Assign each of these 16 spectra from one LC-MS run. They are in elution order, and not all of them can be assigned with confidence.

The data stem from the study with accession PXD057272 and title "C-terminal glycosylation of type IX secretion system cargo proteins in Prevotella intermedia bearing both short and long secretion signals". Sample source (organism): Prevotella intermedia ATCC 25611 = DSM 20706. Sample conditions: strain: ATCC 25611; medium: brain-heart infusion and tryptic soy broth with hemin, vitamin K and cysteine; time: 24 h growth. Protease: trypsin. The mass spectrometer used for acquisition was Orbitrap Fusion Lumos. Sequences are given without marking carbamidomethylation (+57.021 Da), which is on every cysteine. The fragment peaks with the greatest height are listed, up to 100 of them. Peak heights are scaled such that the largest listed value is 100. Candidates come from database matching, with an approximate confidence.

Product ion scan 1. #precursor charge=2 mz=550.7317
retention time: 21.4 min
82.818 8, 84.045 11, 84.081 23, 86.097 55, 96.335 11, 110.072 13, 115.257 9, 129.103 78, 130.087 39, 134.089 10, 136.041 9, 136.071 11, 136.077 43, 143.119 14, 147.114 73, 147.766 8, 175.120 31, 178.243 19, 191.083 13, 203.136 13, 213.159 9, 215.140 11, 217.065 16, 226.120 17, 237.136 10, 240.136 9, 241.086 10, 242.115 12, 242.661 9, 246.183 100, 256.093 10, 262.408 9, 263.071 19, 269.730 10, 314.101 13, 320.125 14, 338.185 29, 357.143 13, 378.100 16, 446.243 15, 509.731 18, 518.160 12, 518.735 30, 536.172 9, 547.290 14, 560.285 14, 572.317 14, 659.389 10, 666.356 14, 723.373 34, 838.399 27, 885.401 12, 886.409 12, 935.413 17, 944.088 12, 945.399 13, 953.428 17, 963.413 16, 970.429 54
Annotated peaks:
147.114	y1
246.183	y2
666.356	y5
723.373	y6
838.399	y7
953.428	y8
263.071	b2
378.100	b3
536.172	b5
129.103	y1-H2O
130.087	y1-NH3
446.243	y3-H2O
547.290	y4-H2O
935.413	y8-H2O
314.101	b3-CH4SO
518.160	b5-H2O
518.735	p-CH4SO^2
84.081	K-NH3 immonium
Proposed peptides:
1. M(ox)DDGTTW(diox)VK (highly likely, 90%)
Formula: C45H69N11O19S; Calculated monoisotopic mass: 1099.4492 Da

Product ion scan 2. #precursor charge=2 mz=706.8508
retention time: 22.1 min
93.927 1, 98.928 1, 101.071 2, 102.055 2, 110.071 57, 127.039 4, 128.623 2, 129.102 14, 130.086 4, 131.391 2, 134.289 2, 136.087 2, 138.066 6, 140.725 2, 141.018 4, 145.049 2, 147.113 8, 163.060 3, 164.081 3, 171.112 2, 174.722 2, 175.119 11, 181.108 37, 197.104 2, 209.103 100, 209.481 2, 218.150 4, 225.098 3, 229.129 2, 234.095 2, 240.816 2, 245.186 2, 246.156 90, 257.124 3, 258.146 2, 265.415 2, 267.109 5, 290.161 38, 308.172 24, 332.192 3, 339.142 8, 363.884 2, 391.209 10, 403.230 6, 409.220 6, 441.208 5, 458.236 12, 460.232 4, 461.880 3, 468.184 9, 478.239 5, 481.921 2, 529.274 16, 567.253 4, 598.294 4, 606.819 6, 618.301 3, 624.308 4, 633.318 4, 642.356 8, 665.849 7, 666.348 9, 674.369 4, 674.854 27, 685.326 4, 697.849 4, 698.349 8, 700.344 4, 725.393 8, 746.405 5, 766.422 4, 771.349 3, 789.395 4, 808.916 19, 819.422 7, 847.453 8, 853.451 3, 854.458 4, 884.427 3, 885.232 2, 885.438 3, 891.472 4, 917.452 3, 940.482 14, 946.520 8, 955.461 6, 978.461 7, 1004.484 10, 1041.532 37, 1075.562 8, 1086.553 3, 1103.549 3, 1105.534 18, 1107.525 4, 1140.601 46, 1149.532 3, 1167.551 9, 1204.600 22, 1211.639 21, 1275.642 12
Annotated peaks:
175.119	y1
246.156	y2
458.236	y4
529.274	y5
642.356	y6
789.395	y7
917.452	y8
1004.484	y9
1105.534	y10
1204.600	y11
1275.642	y12
209.103	b2
308.172	b3
409.220	b4
624.308	b6
771.349	b7
884.427	b8
955.461	b9
478.239	b9^2
1167.551	b11
229.129	y2-NH3
441.208	y4-NH3
725.393	y7-CH4SO
853.451	y8-CH4SO
940.482	y9-CH4SO
1041.532	y10-CH4SO
1140.601	y11-CH4SO
1211.639	y12-CH4SO
290.161	b3-H2O
391.209	b4-H2O
891.472	b9-CH4SO
1103.549	b11-CH4SO
1149.532	b11-H2O
181.108	a2
674.854	p-CH4SO^2
697.849	p-H2O^2
171.112	AV internal
101.071	Q immonium
110.071	H immonium
885.438	b8+i
Proposed peptides:
1. HAVTSQM(ox)IAPDAR (almost certain, 99%)
Formula: C58H97N19O20S; Calculated monoisotopic mass: 1411.6878 Da

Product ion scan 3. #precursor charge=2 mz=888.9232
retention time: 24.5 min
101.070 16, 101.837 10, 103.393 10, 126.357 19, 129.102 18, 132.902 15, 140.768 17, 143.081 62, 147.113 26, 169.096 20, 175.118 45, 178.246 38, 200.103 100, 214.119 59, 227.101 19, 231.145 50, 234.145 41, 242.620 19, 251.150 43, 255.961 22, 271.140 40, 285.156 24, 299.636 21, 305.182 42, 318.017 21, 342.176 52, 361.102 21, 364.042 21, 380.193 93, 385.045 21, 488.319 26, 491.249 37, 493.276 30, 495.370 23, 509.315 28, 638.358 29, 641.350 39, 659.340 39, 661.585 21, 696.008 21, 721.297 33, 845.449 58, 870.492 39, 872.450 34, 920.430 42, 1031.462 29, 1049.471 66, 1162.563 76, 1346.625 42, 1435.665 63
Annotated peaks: -
Proposed peptides: unknown

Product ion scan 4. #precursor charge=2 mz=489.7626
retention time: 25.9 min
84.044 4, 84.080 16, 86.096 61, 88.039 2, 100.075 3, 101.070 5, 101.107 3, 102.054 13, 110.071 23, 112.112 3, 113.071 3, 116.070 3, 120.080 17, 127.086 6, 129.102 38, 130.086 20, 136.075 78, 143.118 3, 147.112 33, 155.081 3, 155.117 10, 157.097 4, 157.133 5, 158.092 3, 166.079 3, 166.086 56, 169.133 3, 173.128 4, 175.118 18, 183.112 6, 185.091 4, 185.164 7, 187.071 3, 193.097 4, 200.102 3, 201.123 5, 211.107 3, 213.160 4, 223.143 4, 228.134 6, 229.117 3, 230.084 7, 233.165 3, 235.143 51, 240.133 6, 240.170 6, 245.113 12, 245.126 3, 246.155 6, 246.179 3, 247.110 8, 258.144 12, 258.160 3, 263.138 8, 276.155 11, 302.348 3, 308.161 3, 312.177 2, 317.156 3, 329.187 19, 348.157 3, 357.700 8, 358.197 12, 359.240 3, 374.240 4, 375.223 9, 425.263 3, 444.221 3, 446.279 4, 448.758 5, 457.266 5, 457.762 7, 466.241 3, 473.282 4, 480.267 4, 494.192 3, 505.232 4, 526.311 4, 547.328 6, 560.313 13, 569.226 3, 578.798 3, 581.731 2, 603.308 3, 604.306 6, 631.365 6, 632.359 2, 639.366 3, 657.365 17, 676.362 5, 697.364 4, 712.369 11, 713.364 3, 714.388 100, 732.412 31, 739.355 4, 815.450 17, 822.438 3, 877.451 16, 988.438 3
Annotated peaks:
147.112	y1
276.155	y2
375.223	y3
631.365	y5
732.412	y6
247.110	b2
348.157	b3
129.102	y1-H2O
130.086	y1-NH3
258.144	y2-H2O
358.197	y3-NH3
815.450	y7-CH4SO
183.112	b2-CH4SO
639.366	b6-CH4SO
457.762	p-CH4SO^2
457.266	TE(me)LV internal
505.232	M(ox)TE(me)L internal
84.044	E-H2O immonium
84.080	K-NH3 immonium
86.096	L/I immonium
101.107	K immonium
102.054	E immonium
Proposed peptides:
1. VM(ox)TE(me)LVEK (highly likely, 90%)
Formula: C42H75N9O15S; Calculated monoisotopic mass: 977.5103 Da

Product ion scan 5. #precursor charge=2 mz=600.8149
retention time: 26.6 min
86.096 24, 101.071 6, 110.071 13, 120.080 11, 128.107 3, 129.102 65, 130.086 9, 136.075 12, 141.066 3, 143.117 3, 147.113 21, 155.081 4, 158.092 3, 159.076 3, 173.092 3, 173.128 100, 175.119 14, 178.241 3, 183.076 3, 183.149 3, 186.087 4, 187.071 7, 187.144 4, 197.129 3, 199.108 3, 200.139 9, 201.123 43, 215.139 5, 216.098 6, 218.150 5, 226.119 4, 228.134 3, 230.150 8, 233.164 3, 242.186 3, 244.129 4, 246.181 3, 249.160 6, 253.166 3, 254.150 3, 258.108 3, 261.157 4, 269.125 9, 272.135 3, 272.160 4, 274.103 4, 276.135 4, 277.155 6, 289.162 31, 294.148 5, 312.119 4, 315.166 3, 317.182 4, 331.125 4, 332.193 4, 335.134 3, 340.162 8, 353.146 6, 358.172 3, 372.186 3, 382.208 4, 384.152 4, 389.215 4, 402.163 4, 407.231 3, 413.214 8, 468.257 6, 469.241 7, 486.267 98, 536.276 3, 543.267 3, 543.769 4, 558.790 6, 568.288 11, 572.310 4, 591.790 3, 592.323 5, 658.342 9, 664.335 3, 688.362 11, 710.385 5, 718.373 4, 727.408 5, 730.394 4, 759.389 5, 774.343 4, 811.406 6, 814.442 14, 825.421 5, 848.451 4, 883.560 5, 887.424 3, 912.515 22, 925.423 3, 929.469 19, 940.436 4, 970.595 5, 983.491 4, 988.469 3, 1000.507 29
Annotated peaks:
147.113	y1
218.150	y2
332.193	y3
389.215	y4
486.267	y5
727.408	y7
814.442	y8
929.469	y9
1000.507	y10
201.123	b2
272.160	b3
129.102	y1-H2O
130.086	y1-NH3
200.139	y2-H2O
315.166	y3-NH3
372.186	y4-NH3
469.241	y5-NH3
710.385	y7-NH3
254.150	b3-H2O
173.128	a2
155.081	PG internal
158.092	NA-CO internal
159.076	AD-CO internal
186.087	NA internal
187.071	AD internal
216.098	SQ internal
269.125	PGN internal
274.103	ADS internal
331.125	DSQ internal
340.162	PGNA internal
382.208	LPGN internal
402.163	ADSQ internal
86.096	L/I immonium
101.071	Q immonium
Proposed peptides:
1. SIADSQLPGNAK (almost certain, 99%)
Formula: C50H85N15O19; Calculated monoisotopic mass: 1199.6146 Da

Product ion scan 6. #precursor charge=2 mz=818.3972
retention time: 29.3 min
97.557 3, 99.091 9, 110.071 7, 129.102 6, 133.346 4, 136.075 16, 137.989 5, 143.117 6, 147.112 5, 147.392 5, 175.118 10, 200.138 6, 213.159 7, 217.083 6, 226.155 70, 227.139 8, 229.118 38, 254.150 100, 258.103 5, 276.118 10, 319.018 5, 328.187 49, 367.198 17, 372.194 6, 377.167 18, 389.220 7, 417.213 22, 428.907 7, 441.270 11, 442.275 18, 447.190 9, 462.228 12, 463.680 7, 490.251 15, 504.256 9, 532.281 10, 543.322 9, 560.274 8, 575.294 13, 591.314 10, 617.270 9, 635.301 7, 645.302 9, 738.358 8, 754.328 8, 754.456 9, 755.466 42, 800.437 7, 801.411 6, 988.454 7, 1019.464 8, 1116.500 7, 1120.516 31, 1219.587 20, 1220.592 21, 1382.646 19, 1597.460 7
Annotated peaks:
147.112	y1
367.198	y3
504.256	y4
575.294	y5
738.358	y6
1019.464	y9
1120.516	y10
1219.587	y11
1382.646	y12
254.150	b2
417.213	b3
635.301	b11^2
129.102	y1-H2O
226.155	a2
389.220	a3
110.071	H immonium
136.075	Y immonium
1220.592	y11+i
Proposed peptides:
1. (+26)-NLYVTSGHYAHYGK (more likely than not, 80%)
2. other (less likely, 20%)

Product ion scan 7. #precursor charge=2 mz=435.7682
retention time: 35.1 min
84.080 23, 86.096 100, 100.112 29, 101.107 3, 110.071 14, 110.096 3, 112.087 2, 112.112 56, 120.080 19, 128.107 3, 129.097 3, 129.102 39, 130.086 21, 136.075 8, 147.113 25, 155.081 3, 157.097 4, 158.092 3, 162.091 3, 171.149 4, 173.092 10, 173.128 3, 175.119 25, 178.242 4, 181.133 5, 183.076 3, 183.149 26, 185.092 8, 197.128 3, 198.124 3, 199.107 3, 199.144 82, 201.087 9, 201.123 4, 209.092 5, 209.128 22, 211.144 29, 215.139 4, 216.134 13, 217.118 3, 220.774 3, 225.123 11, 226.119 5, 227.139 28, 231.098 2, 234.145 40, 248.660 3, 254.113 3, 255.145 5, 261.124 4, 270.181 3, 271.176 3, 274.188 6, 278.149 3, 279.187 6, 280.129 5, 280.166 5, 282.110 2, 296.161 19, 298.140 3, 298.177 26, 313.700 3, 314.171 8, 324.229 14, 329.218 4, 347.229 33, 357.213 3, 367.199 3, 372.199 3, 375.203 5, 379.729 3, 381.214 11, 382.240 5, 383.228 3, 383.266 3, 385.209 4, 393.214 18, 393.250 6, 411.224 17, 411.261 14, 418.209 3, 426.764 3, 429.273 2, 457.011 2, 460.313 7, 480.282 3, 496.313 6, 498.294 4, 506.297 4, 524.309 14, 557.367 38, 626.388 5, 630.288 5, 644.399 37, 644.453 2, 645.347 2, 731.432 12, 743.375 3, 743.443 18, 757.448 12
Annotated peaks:
147.113	y1
234.145	y2
347.229	y3
460.313	y4
557.367	y5
279.187	y5^2
644.399	y6
731.432	y7
227.139	b2
314.171	b3
411.224	b4
524.309	b5
129.102	y1-H2O
130.086	y1-NH3
216.134	y2-H2O
217.118	y2-NH3
329.218	y3-H2O
270.181	y5-H2O^2
626.388	y6-H2O
313.700	y6-H2O^2
357.213	y7-H2O^2
209.128	b2-H2O
296.161	b3-H2O
393.214	b4-H2O
506.297	b5-H2O
112.112	a1
199.144	a2
383.228	a4
496.313	a5
426.764	p-H2O^2
157.097	SP-CO internal
173.128	LS-CO internal
183.149	PI-CO internal
185.092	SP internal
201.123	LS internal
211.144	PI internal
280.166	SPI-H2O internal
298.177	SPI internal
324.229	PIL internal
385.209	SSPI internal
411.261	SPIL internal
84.080	K-NH3 immonium
86.096	L/I immonium
101.107	K immonium
Proposed peptides:
1. (+26)-ISSPILSK (highly likely, 90%)
Calculated monoisotopic mass: 869.5222 Da

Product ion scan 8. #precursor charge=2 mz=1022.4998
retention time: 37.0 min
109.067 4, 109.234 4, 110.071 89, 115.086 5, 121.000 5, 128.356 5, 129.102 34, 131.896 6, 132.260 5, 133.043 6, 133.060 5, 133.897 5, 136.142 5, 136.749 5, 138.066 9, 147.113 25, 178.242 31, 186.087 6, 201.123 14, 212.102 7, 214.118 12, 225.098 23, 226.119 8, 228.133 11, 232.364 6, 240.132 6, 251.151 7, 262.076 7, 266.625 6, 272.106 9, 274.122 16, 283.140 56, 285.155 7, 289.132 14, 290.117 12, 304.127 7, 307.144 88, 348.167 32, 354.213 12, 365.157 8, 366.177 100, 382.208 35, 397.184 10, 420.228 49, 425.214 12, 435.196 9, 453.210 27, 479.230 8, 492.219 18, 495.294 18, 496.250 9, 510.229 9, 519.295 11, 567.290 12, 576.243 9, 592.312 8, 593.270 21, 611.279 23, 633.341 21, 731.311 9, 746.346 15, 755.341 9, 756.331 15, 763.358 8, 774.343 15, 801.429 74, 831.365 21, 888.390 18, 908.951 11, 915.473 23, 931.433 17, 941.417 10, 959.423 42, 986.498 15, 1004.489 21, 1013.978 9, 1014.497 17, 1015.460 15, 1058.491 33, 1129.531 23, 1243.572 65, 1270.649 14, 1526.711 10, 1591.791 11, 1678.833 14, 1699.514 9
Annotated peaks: -
Proposed peptides: no reliable match

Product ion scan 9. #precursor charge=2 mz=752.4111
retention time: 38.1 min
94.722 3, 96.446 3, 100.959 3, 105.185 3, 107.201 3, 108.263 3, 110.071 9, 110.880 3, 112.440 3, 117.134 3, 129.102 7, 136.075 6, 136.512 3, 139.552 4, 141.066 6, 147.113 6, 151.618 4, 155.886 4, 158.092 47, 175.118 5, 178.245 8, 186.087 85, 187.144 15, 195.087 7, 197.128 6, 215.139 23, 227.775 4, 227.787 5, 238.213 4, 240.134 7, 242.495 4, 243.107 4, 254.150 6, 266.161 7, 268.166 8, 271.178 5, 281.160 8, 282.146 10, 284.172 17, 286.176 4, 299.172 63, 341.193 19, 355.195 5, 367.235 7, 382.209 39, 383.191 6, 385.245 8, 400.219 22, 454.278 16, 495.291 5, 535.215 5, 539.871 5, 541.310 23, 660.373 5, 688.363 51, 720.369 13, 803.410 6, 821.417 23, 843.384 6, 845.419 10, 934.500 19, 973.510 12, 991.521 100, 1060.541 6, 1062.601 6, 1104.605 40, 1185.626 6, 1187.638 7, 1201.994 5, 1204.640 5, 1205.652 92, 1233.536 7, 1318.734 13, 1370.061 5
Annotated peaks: -
Proposed peptides: no peptide assigned

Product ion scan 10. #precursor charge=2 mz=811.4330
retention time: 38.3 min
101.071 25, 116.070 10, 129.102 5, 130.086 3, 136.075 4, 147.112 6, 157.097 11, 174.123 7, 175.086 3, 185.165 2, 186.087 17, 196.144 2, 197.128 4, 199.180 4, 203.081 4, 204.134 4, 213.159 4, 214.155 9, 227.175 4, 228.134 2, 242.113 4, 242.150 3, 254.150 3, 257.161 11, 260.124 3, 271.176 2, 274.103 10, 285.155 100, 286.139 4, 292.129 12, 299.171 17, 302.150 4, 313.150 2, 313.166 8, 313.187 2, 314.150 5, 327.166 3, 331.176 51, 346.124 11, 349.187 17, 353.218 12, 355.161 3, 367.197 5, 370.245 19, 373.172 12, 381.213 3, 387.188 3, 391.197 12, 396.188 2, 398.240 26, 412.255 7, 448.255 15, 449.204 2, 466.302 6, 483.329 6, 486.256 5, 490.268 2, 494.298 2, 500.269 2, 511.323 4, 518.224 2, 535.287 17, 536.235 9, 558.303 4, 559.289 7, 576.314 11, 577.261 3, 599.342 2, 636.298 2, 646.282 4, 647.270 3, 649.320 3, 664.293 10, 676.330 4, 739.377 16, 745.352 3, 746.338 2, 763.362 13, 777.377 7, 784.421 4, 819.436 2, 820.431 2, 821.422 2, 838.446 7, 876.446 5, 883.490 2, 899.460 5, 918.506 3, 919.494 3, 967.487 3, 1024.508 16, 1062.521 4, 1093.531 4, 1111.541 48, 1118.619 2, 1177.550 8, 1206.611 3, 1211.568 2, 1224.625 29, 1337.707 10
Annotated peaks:
147.112	y1
349.187	y2
448.255	y3
576.314	y4
739.377	y5
838.446	y6
967.487	y7
1024.508	y8
1111.541	y9
1224.625	y10
1337.707	y11
157.097	b2
285.155	b3
398.240	b4
511.323	b5
784.421	b8
883.490	b9
130.086	y1-NH3
331.176	y2-H2O
558.303	y4-H2O
559.289	y4-NH3
821.422	y6-NH3
1093.531	y9-H2O
1206.611	y10-H2O
381.213	b4-NH3
494.298	b5-NH3
129.102	a2
257.161	a3
370.245	a4
483.329	a5
186.087	GQ internal
199.180	II-CO internal
214.155	QI-CO internal
227.175	II internal
228.134	QV internal
242.150	QI internal
274.103	SGE internal
286.139	GEV internal
292.129	YQ internal
299.171	GQI internal
302.150	VW(ox) internal
373.172	SGEV internal
387.188	ISGE internal
391.197	VYQ internal
412.255	GQII internal
449.204	GEVY internal
490.268	VYQV internal
101.071	Q immonium
136.075	Y immonium
Proposed peptides:
1. VGQIISGEVYQVW(ox)K (highly likely, 90%)
Formula: C75H116N18O22; Calculated monoisotopic mass: 1620.8512 Da

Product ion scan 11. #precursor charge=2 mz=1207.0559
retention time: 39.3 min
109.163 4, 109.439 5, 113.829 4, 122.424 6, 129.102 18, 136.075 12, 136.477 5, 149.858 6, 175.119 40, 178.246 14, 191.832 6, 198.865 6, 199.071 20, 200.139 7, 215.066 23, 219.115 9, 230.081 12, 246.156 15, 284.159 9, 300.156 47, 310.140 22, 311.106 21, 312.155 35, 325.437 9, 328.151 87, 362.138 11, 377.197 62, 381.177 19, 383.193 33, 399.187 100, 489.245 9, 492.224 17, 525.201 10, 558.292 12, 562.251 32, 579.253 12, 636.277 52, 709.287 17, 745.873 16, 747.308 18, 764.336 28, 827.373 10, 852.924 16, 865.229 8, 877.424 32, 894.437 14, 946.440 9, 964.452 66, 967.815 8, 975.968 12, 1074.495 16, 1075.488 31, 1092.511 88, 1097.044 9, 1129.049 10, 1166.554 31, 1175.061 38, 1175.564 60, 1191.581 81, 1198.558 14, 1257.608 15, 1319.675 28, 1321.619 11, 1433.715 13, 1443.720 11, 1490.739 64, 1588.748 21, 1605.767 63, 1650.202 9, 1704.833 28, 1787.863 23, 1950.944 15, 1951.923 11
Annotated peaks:
175.119	y1
246.156	y2
377.197	y3
492.224	y4
579.253	y5
636.277	y6
764.336	y7
877.424	y8
964.452	y9
1092.511	y10
1191.581	y11
1319.675	y12
1433.715	y13
1490.739	y14
745.873	y14^2
1605.767	y15
1704.833	y16
852.924	y16^2
215.066	b2
328.151	b3
399.187	b4
562.251	b5
709.287	b6
1321.619	b12
747.308	y7-NH3
946.440	y9-H2O
1074.495	y10-H2O
1075.488	y10-NH3
1588.748	y15-NH3
1787.863	y17-CH4SO
1950.944	y18-CH4SO
310.140	b3-H2O
381.177	b4-H2O
1257.608	b12-CH4SO
300.156	a3
1175.061	p-CH4SO^2
1198.558	p-NH3^2
311.106	YM(ox) internal
362.138	M(ox)VD internal
525.201	YM(ox)VD internal
136.075	Y immonium
1175.564	p-CH4SO^2+i
Proposed peptides:
1. (ac)-DGLAYM(ox)VDGNKVQSLQGSDMAR (highly likely, 90%)
Formula: C99H161N29O37S2; Calculated monoisotopic mass: 2412.1050 Da

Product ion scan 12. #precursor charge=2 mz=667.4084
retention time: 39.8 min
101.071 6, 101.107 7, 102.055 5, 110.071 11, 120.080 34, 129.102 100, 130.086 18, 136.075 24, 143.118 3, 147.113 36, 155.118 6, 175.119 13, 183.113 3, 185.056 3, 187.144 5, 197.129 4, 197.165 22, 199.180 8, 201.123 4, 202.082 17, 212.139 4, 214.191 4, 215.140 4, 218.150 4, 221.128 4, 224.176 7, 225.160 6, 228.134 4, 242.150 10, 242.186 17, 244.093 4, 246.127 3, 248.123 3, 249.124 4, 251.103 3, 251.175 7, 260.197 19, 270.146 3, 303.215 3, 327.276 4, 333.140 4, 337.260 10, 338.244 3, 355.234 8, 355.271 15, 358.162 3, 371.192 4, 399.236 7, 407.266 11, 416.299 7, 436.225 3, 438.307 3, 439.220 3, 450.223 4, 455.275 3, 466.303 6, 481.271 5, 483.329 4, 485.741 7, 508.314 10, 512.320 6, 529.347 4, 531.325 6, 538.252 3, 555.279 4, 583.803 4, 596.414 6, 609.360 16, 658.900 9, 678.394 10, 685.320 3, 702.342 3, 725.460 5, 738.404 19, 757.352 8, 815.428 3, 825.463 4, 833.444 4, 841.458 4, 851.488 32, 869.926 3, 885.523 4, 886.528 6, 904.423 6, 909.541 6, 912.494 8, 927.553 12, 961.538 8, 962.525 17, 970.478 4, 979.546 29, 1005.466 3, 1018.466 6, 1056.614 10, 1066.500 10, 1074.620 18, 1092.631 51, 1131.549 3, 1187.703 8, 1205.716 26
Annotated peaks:
147.113	y1
260.197	y2
979.546	y8
1092.631	y9
1205.716	y10
242.186	b2
355.271	b3
1074.620	b9
1187.703	b10
129.102	y1-H2O
130.086	y1-NH3
961.538	y8-H2O
962.525	y8-NH3
481.271	y8-H2O^2
224.176	b2-H2O
225.160	b2-NH3
337.260	b3-H2O
338.244	b3-NH3
1056.614	b9-H2O
101.107	a1
214.191	a2
327.276	a3
658.900	p-NH3^2
136.075	Y immonium
Proposed peptides:
1. KLLLP(ox)YKDSLK (about even, 55%)
2. other (about even, 45%)

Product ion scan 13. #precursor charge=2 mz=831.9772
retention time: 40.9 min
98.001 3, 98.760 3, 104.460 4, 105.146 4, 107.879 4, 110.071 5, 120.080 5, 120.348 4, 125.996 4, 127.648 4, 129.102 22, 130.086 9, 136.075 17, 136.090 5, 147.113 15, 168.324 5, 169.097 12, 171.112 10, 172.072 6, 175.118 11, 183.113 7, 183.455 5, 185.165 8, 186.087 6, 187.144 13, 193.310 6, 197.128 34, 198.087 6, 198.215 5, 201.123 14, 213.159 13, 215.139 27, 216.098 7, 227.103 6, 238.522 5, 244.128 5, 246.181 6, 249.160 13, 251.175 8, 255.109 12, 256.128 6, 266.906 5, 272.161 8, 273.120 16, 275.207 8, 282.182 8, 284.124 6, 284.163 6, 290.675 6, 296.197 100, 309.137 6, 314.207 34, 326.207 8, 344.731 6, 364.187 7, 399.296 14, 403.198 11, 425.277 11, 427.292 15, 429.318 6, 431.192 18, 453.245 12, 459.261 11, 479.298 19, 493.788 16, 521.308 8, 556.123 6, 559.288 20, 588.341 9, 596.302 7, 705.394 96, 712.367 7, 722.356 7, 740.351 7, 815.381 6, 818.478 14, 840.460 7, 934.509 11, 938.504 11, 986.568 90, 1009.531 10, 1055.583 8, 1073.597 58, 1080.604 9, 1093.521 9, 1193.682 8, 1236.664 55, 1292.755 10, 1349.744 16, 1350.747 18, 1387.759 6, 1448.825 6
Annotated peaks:
147.113	y1
275.207	y2
479.298	y4
705.394	y6
818.478	y7
986.568	y9
493.788	y9^2
1073.597	y10
1236.664	y11
1349.744	y12
1448.825	y13
215.139	b2
314.207	b3
427.292	b4
129.102	y1-H2O
130.086	y1-NH3
1055.583	y10-H2O
197.128	b2-H2O
296.197	b3-H2O
187.144	a2
399.296	a4
169.097	PA internal
183.113	TV-H2O internal
185.165	VL-CO internal
201.123	TV internal
213.159	VL internal
227.103	PE internal
256.128	SPA internal
282.182	PAL internal
284.124	PEG internal
364.187	LYS internal
431.192	PEGF internal
559.288	PEGFK internal
120.080	F immonium
136.075	Y immonium
1350.747	y12+i
Proposed peptides:
1. LTVLYSPALPEGFKK (almost certain, 99%)
Formula: C80H127N17O21; Calculated monoisotopic mass: 1661.9392 Da

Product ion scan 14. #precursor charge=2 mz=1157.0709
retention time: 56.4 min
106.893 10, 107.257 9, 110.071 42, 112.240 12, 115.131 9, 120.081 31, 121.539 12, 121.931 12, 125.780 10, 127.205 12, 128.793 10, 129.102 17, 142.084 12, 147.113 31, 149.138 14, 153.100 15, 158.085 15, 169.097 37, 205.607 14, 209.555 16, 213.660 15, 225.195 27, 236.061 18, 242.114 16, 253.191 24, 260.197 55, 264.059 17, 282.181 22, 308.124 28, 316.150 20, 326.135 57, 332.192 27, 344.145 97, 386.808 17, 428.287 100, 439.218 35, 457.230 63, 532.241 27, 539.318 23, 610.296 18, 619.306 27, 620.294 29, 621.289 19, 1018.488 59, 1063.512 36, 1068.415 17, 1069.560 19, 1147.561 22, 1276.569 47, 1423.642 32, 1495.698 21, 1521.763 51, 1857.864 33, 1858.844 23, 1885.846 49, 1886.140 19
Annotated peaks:
147.113	y1
260.197	y2
428.287	y4
253.191	b2
1018.488	b8
1276.569	b10
1423.642	b11
1885.846	b15
129.102	y1-H2O
539.318	y5-H2O
225.195	a2
1857.864	a15
282.181	PAL internal
120.081	F immonium
Proposed peptides:
1. (+26)-ILYDRTDDEEFVSFEPALK (about even, 40%)
2. other (about even, 60%)

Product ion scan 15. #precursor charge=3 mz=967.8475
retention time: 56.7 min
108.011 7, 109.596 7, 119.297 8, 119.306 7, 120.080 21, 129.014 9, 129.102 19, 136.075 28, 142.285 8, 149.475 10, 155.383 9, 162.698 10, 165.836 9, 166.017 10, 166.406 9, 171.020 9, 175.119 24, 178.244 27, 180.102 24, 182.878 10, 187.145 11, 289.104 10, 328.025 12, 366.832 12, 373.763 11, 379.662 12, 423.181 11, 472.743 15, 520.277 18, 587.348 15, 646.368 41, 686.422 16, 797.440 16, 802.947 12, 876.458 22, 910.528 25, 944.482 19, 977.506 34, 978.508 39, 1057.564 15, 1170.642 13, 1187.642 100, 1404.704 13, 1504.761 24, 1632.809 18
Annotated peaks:
175.119	y1
646.368	y5
876.458	y7
977.506	y8
1187.642	y10
1504.761	y13
1632.809	y14
944.482	b8
472.743	b8^2
1057.564	b9
1170.642	b10
520.277	b9-H2O^2
120.080	F immonium
978.508	y8+i
Proposed peptides:
1. IM(ox)PKDELTILVQTTDPLTSE(me)PFNLR (less likely, 35%)
2. other (more likely than not, 65%)

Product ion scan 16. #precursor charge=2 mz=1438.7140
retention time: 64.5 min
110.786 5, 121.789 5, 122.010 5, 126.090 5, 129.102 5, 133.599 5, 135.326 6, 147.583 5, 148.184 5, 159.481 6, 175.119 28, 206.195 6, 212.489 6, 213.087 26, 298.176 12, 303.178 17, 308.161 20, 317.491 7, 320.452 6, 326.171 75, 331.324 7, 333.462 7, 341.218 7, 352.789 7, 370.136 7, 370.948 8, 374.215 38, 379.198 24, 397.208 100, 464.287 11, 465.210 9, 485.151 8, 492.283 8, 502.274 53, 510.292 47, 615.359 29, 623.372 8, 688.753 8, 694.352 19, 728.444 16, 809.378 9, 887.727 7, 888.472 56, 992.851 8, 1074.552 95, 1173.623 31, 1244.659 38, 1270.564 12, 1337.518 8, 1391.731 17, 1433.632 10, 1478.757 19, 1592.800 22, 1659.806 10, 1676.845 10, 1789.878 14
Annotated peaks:
175.119	y1
303.178	y2
374.215	y3
502.274	y4
615.359	y5
728.444	y6
888.472	y7
1074.552	y8
1173.623	y9
1244.659	y10
1391.731	y11
1478.757	y12
1592.800	y13
213.087	b2
326.171	b3
397.208	b4
510.292	b5
623.372	b6
1789.878	y15-CH4SO
308.161	b3-H2O
379.198	b4-H2O
492.283	b5-H2O
298.176	a3
341.218	LLN internal
Proposed peptides:
1. (+26)-EGLALLNGTQNM(ox)NSFAVWCLLQAQR (highly likely, 90%)
Calculated monoisotopic mass: 2875.4109 Da